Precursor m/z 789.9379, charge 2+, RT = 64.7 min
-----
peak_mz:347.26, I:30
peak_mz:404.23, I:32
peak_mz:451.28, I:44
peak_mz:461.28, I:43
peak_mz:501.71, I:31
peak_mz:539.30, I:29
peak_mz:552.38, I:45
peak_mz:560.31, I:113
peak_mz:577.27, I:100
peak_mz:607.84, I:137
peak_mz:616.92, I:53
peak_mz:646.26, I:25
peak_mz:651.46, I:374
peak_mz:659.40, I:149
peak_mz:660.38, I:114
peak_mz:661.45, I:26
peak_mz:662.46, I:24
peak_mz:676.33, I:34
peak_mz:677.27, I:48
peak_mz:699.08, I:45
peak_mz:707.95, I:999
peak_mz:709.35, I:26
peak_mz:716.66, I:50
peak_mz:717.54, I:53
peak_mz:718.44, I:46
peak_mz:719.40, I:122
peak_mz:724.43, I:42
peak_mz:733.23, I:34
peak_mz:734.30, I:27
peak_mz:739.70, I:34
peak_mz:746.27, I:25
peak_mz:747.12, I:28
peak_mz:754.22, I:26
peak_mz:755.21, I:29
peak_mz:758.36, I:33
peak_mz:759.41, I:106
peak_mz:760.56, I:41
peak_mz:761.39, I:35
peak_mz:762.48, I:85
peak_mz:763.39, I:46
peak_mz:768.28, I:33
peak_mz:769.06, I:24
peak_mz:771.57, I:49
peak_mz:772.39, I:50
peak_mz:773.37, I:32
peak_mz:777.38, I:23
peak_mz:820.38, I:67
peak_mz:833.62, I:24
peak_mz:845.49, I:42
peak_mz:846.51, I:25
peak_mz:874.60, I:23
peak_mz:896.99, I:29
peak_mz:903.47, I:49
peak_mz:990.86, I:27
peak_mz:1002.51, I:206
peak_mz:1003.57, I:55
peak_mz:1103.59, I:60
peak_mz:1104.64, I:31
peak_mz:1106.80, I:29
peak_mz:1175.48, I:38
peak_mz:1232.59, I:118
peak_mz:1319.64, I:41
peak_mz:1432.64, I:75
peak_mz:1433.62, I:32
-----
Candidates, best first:
1) [+304.2071]-VNQIGSVTESLQ, probability 0.50
2) [+304.2071]-VNQIGSVTESIQ, probability 0.50
Matched peaks (top candidate): 1002.51 -> b7; 659.40 -> y6-NH3; 1232.59 -> b9; 560.31 -> y5-NH3; 759.41 -> b4; 577.27 -> y5; 1432.64 -> b11; 820.38 -> y8; 1103.59 -> b8; 1003.57 -> b7 13C; 903.47 -> b6; 1319.64 -> b10; 760.56 -> b4 13C; 1175.48 -> y11; 676.33 -> y6; 404.23 -> b1; 1433.62 -> b11 13C; 1104.64 -> b8 13C; 347.26 -> y3; 646.26 -> b3; 746.27 -> y7-NH3

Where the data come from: The sample under study is from Homo sapiens. Sample conditions: material: retina (macular punch inferior to fovea); mixed in multiplex: post-mortem interval 12 h and 18 h, 7 donors; fraction: high pH fraction 22% acetonitrile. enzyme=trypsin. Precursors were fragmented using CID; instrument: Orbitrap Eclipse. Fragment masses are of low resolution, good to about 0.5 m/z.